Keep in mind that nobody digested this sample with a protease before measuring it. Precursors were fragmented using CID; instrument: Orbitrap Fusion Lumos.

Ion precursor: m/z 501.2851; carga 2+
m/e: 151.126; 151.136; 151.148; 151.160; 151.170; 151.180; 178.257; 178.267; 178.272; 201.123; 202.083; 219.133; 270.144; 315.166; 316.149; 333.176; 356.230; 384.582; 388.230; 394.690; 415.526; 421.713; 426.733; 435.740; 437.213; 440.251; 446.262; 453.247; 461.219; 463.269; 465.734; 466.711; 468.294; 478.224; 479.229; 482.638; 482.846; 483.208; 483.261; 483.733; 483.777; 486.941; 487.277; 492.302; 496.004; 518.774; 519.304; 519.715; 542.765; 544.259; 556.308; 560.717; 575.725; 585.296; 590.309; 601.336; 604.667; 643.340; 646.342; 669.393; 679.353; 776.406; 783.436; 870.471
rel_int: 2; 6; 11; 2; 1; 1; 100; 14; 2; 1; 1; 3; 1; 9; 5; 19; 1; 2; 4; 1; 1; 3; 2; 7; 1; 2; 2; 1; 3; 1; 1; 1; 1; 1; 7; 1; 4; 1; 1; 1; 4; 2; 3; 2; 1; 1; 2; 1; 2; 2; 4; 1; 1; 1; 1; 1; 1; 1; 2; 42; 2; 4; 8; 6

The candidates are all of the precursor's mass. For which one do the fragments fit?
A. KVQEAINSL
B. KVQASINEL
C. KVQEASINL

Candidate A: KVQEAINSL. Matched b and y ions stand at 10 for A, 4 for B and 7 for C.

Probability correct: 99%
Matched peaks:
y2-H2O 201.123
y2 219.133
b5-NH3++ 270.144
y3-H2O 315.166
y3-NH3 316.149
y3 333.176
b3 356.230
b8-H2O++ 426.733
b8++ 435.740
y4 446.262
b5 556.308
y6 646.342
b6 669.393
b7 783.436
b8 870.471